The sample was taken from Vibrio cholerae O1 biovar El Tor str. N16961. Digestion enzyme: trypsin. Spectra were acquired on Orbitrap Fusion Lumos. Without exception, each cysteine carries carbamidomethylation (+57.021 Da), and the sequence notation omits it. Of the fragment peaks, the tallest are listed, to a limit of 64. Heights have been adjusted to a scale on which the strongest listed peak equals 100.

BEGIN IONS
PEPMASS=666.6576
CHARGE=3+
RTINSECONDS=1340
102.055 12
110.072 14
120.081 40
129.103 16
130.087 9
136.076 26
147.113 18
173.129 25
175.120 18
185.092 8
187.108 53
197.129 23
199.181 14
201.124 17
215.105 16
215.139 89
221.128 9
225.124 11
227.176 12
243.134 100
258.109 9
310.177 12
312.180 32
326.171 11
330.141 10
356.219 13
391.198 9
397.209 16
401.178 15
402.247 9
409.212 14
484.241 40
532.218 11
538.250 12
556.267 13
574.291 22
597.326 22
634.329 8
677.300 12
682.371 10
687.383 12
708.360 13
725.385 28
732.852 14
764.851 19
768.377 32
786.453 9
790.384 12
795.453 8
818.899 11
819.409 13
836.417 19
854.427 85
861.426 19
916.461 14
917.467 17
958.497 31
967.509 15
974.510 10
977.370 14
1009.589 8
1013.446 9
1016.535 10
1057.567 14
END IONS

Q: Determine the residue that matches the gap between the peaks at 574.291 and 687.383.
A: For a gap of 113.092, the match is leucine or isoleucine (L/I), with residue mass 113.084.

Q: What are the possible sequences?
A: DVFTPEDHVGDVIGDLNR
Probability correct: 99%
Also possible: n/a

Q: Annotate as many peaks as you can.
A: imm E (102.055); imm H (110.072); imm F (120.081); y1 (175.120); a2 (187.108); b2 (215.105); y3 (402.247); y5 (574.291); y6 (687.383); y14^2+ (768.377); y7 (786.453); y15^2+ (818.899); y9 (958.497); y10 (1057.567)
Likely interfering peptide: ELTTEIDNNIEQISSYK, charge 3, m/z 666.33; its peaks: y1 (147.113); b2 (243.134); y2 (310.177); y3 (397.209); y4 (484.241); y5 (597.326); y6 (725.385); y7 (854.427); y8 (967.509)